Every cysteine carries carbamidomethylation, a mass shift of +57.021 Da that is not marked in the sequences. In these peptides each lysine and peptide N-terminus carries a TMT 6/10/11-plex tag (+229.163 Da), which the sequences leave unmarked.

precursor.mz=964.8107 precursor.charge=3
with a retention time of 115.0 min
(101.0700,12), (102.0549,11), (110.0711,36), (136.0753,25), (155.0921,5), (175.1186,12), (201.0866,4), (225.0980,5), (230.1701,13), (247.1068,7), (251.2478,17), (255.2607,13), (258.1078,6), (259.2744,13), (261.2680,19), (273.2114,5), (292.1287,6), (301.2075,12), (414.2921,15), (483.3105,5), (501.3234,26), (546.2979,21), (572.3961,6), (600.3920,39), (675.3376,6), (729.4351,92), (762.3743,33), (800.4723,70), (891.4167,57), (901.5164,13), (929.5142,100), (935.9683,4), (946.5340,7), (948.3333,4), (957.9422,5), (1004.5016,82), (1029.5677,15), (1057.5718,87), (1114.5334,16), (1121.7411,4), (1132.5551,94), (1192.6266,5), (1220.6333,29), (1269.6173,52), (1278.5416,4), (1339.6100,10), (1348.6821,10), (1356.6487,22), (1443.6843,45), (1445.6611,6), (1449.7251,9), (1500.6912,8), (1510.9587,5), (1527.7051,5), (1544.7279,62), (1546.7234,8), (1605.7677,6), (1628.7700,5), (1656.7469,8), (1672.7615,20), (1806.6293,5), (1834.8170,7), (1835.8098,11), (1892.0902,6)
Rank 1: ALSVEAEQYQTSSHQLESEGSNLR
Conf.: 0.99
Theoretical neutral mass: 2891.4100 Da
Error: +0.1 ppm
Share of listed intensity explained: 83%
Bond coverage: 20 of 23
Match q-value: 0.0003
Source protein: Fused (MGAL_10B022898, A0A8B6E5F5)
Location: 948-971
Protein's organism: Mytilus galloprovincialis
Precursor neutral mass: 2891.410 Da
Residues the ladder does not order: G20-L23
What each peak is:
  101.0700 Imm-Q
  102.0549 Imm-E
  110.0711 Imm-H
  136.0753 Imm-Y
  175.1186 y1
  201.0866 internal EA
  225.0980 internal SH
  230.1701 whole tag
  258.1078 internal EQ
  273.2114 a1
  292.1287 internal QY
  301.2075 b1
  414.2921 b2
  483.3105 b3-H2O
  501.3234 b3
  546.2979 y5
  572.3961 a4
  600.3920 b4
  675.3376 y6
  729.4351 b5
  762.3743 y7
  800.4723 b6
  891.4167 y8
  901.5164 a7
  929.5142 b7
  935.9683 b15-H2O^2
  1004.5016 y9
  1057.5718 b8
  1132.5551 y10
  1220.6333 b9
  1269.6173 y11
  1339.6100 y12-NH3
  1348.6821 b10
  1356.6487 y12
  1443.6843 y13
  1527.7051 y14-NH3
  1544.7279 y14

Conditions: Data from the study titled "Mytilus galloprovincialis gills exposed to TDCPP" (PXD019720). Sample: Mytilus galloprovincialis. Experimental condition: run type: fraction series; material: gills; mixed conditions: control, solvent control (acetone) and TDCPP 10 µg/L at 7 and 28 days; extract: high pH reversed-phase peptide fraction; fraction: fraction 4. Cleaved with trypsin. Tandem mass spectra were obtained on LTQ Orbitrap Elite.